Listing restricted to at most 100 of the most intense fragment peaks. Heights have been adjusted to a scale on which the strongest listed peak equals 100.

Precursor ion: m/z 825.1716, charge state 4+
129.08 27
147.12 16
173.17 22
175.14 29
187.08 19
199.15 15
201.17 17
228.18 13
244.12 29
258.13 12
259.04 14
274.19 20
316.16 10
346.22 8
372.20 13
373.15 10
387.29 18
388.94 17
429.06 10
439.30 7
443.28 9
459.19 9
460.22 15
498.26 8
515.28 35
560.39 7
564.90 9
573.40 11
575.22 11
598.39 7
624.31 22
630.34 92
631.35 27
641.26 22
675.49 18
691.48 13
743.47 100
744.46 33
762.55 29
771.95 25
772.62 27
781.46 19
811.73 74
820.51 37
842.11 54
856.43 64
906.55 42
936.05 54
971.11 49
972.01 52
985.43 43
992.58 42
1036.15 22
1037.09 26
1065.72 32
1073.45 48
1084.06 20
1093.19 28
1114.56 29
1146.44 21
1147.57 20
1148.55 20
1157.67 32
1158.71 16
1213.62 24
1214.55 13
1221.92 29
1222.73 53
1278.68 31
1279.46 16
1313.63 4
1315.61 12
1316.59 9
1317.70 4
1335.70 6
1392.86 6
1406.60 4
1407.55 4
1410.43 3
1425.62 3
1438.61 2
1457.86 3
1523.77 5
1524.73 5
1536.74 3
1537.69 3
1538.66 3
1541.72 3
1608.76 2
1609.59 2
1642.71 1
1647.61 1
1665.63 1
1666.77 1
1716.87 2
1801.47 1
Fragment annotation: {"y1+": 175.14, "y2+": 274.19, "y3+": 387.29, "y4+": 515.28, "y4++": 258.13, "y5+": 630.34, "y5++": 316.16, "y6+": 743.47, "y6++": 372.20, "y7+": 856.43, "y25+++": 985.43, "b3++": 173.17, "b5+": 598.39, "b11+": 1313.63, "b13+": 1541.72, "b16++": 936.05, "b16+++": 624.31, "b17++": 992.58, "b18++": 1036.15, "b19++": 1093.19, "b20++": 1157.67, "b21++": 1221.92, "b25+++": 971.11, "y4-NH3+": 498.26, "b2-H2O+": 199.15, "b13-H2O+": 1523.77, "b13-NH3+": 1524.73, "b19-H2O++": 1084.06, "y5+ isotope": 631.35, "y6+ isotope": 744.46}
Suggested sequence: TDKPRLEDKDDLDVTELSNEQLLDQLVR
Posterior probability: 0.90
Other contenders: none in contention
Modifications: none | Elemental formula: C139H233N39O53 | Intensity explained: 44% | Backbone bonds with an ion: 16 of 27 | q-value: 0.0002 | Species: Mus musculus

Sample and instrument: Proteins were subjected to digestion with trypsin. Run on Orbitrap Fusion, fragmented with HCD. Fragment masses are of low resolution, good to about 0.5 m/z.